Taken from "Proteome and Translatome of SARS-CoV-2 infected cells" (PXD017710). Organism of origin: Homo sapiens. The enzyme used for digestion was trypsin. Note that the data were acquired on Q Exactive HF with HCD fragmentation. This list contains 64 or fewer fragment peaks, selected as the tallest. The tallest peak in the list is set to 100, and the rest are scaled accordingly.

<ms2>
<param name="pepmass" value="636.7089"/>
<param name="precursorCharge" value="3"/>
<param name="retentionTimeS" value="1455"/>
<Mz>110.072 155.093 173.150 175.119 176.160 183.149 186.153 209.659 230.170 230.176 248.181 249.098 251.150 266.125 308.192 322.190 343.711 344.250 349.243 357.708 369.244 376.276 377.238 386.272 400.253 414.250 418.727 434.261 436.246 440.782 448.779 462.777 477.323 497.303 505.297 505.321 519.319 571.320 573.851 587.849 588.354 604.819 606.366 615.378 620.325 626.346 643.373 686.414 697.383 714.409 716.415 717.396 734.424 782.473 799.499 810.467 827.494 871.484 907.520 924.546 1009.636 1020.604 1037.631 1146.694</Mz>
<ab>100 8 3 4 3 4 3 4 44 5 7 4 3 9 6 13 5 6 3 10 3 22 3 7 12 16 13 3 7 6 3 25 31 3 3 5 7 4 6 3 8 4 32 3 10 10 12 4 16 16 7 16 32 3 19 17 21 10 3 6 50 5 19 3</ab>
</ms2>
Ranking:
  [+229.1629]-RQEALPLHQETK[+229.1629] (99%)
Modifications: a TMT 6/10/11-plex tag on the N-terminus and a TMT 6/10/11-plex tag on K12; Theoretical neutral mass: 1907.0994 Da; Error: +2.8 ppm; Protein match: Kinectin (KTN1, Q86UP2); Position in protein: 190-201; Taxon: Homo sapiens; Precursor neutral mass: 1907.105 Da
Peak labels: imm(H) at 110.072 | tag ion at 230.170 | internal LH at 251.150 | internal HQ at 266.125 | b3²⁺ at 322.190 | b4²⁺ at 357.708 | y1 at 376.276 | b1 at 386.272 | b5²⁺ at 414.250 | y5²⁺ at 436.246 | b6²⁺ at 462.777 | y2 at 477.323 | b2-NH3 at 497.303 | b7²⁺ at 519.319 | b8²⁺ at 587.849 | y3-H2O at 588.354 | y3 at 606.366 | a3 at 615.378 | b3-NH3 at 626.346 | b3 at 643.373 | a4 at 686.414 | b4-NH3 at 697.383 | b4 at 714.409 | y4-H2O at 716.415 | y4-NH3 at 717.396 | y4 at 734.424 | a5 at 799.499 | b5-NH3 at 810.467 | b5 at 827.494 | y5 at 871.484 | b6-NH3 at 907.520 | b6 at 924.546 | a7 at 1009.636 | b7-NH3 at 1020.604 | b7 at 1037.631